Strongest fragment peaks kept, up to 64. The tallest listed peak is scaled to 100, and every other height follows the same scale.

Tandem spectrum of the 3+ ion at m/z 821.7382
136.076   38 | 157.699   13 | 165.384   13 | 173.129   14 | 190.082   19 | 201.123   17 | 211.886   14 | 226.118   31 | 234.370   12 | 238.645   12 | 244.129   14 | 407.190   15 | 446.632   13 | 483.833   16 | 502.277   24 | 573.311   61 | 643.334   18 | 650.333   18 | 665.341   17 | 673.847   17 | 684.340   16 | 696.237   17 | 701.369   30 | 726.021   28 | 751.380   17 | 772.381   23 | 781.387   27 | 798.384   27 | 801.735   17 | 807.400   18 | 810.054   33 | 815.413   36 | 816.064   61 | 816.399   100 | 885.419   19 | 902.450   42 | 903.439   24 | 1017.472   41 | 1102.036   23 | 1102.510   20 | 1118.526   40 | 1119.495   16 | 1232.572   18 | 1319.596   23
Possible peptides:
- (carb)-SLYERKPLNSNTDSNQAGRVGN (0.85)
- anything else (0.15)
Modified residues: carbamylation on the N-terminus; Monoisotopic mass: 2462.1898 Da; Error: +1.2 ppm; Share of listed intensity explained: 65%; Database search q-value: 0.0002; Taxon: Trichoplusia ni; Measured neutral mass: 2462.193 Da
Ions assigned: y2 = 190.082, y5 = 502.277, y6 = 573.311, y7 = 701.369, y8 = 815.413, y9 = 902.450, y10 = 1017.472, y11 = 1118.526, y12 = 1232.572, y13 = 1319.596, b2 = 244.129, b3 = 407.190, b13^2 = 781.387, y7-NH3 = 684.340, y8-NH3 = 798.384, y9-NH3 = 885.419, y20-NH3^2 = 1102.036, b2-H2O = 226.118, b13-H2O^2 = 772.381, b14-NH3^2 = 816.399, precursor-NH3^3 = 816.064, imm(Y) = 136.076

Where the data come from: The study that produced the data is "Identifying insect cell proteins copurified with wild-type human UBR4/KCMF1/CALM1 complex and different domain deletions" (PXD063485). Sample origin: Trichoplusia ni. Sample conditions: strain: High Five cells; material: purified recombinant human UBR4/KCMF1/CALM1 complex with copurified insect proteins; extract: HisTrap affinity and size-exclusion purification. Enzyme used for proteolysis: trypsin. The mass spectrometer used was Orbitrap Exploris 480, with HCD as the fragmentation method.